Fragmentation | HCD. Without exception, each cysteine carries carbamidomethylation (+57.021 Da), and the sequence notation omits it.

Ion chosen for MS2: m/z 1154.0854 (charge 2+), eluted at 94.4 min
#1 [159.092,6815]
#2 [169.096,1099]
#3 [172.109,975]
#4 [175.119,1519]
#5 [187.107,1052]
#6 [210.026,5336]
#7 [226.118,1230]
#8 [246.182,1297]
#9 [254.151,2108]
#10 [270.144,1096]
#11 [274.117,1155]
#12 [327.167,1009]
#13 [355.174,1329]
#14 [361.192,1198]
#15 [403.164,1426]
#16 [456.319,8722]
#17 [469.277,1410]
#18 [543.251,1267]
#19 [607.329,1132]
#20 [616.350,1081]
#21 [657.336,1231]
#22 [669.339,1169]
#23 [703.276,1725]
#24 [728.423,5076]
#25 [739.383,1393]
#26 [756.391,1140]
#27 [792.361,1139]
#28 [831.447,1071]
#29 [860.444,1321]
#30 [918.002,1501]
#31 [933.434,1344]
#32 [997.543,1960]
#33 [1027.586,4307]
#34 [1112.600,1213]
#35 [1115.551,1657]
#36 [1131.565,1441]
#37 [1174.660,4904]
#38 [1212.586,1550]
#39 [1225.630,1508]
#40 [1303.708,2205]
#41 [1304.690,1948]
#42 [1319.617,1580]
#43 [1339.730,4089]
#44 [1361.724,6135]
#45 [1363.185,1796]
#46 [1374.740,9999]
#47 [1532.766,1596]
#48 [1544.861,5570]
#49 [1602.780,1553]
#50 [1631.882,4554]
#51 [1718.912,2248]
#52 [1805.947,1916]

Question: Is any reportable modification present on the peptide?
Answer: None.

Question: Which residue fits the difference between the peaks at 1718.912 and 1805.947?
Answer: The spacing of 87.035 matches serine (S), whose residue mass is 87.032.

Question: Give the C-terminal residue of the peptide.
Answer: Residue: lysine (K).

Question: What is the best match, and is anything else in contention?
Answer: VSWESSSGIAEFWINGTPLVK (almost certain)

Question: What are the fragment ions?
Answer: 159.092 (immonium W), 169.096 (b2-H2O), 187.107 (b2), 246.182 (y2), 274.117 (internal-SW), 355.174 (b3-H2O), 403.164 (internal-SWE), 456.319 (y4), 728.423 (y7), 933.434 (b9), 1027.586 (y9), 1174.660 (y10), 1303.708 (y11), 1374.740 (y12), 1544.861 (y14), 1631.882 (y15), 1718.912 (y16), 1805.947 (y17)

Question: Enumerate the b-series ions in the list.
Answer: b2 and b9.

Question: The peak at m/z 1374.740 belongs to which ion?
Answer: m/z 1374.740: y12, the last 12 residues (AEFWINGTPLVK), charge 1+.

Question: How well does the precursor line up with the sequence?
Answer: The m/z calculates to 1154.0864, so the error is -0.9 ppm.

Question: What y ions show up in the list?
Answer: y2, y4, y7, y9, y10, y11, y12, y14, y15, y16 and y17.